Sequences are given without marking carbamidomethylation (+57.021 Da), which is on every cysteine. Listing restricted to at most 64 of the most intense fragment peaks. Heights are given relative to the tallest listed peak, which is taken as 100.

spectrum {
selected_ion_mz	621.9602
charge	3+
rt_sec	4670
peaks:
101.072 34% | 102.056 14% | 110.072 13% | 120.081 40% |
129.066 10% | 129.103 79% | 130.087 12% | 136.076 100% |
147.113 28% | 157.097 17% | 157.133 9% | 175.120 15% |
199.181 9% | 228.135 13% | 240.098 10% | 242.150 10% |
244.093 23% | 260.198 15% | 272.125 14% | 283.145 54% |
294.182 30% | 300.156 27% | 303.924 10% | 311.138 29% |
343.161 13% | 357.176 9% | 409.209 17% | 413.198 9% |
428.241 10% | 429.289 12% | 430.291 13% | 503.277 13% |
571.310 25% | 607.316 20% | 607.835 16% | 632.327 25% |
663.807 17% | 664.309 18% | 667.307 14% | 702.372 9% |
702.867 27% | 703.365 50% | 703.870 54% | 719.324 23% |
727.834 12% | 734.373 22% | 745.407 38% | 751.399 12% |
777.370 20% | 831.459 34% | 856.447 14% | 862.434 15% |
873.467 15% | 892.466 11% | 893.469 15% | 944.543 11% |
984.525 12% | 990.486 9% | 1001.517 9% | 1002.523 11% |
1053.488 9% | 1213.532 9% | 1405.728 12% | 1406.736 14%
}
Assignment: YFVQLCSALDHMHSR
Confidence: 75%
Not ruled out: YFVQLCSAVEHMHSR, 25%
Another sequence also explains some of the peaks.
Labelled peaks (best match):
  175.120 y1 +R
  667.307 y5
  1053.488 y9
  1213.532 y10 +C
  663.807 y11^2+ +L
  727.834 y12^2+ +Q
  777.370 y13^2+ +V
  311.138 b2 +YF
  719.324 y12-NH3^2+
  283.145 a2
  300.156 internal-ALD
  101.072 imm(Q)
  110.072 imm(H)
  120.081 imm(F)
  136.076 imm(Y)
  664.309 y11^2+ M+1

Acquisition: Taxon: Mus musculus. Recorded for this sample: genotype: wild type; health: healthy. enzyme=trypsin. The instrument was Q Exactive HF-X, and the fragmentation method was HCD.